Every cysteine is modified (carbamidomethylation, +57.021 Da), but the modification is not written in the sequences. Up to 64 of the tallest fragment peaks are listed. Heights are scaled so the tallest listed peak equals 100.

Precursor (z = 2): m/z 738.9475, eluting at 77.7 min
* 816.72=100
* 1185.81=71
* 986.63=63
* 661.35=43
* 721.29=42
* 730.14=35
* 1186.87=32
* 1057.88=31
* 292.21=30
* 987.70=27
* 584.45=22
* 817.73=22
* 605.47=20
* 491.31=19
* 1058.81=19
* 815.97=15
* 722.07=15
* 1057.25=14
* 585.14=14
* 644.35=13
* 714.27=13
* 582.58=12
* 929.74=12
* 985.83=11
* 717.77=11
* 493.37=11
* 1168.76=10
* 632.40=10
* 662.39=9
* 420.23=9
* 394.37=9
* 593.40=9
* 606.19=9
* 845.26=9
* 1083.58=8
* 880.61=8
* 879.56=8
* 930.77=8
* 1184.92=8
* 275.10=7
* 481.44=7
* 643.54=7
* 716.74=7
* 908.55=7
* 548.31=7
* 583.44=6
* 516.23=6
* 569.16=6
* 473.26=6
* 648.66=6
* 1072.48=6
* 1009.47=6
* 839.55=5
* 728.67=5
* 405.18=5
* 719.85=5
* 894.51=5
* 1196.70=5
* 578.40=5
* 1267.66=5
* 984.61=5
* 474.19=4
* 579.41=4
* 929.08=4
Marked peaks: 275.10 b2-NH3+, 292.21 b2+, 394.37 y4+, 420.23 b3+, 473.26 b4-H2O+, 491.31 b4+, 493.37 y5+, 548.31 b5+, 593.40 y12++, 643.54 b6-H2O+, 644.35 b6-NH3+, 661.35 b6+, 662.39 b6+ isotope, 730.14 p-H2O++, 816.72 y8+, 817.73 y8+ isotope, 929.74 y9+, 930.77 y9+ isotope, 984.61 b9+, 986.63 y10+, 987.70 y10+ isotope, 1057.88 y11+, 1058.81 y11+ isotope, 1083.58 b10+, 1168.76 y12-NH3+ or a11+, 1185.81 y12+, 1186.87 y12+ isotope, 1196.70 b11+, 1267.66 b12+
Shortlist:
  YQQAGLPLIVLAGK(+6) | very high, 99%
Calculated mass: 1475.8807 Da
Mass error: -0.2 ppm
Explained intensity: 65%
Bond coverage: 9 of 13
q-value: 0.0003
Organism: Mus musculus
Observed mass: 1475.880 Da

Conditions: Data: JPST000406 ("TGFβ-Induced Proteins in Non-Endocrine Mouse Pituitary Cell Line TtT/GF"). The sample was prepared from Mus musculus. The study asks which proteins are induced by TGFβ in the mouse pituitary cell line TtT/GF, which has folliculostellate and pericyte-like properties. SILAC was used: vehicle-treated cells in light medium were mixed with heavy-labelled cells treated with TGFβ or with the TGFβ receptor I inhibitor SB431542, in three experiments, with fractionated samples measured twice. Recorded for this sample: strain: TtT/GF; material: cultured cells; silac mix: vehicle (light) and SB431542 TGFβ receptor I inhibitor (heavy); fraction: fraction 15. The protein sample was treated with trypsin for digestion. Spectrometer: LTQ Orbitrap. Fragments were measured at unit resolution, so match them within 0.5 m/z.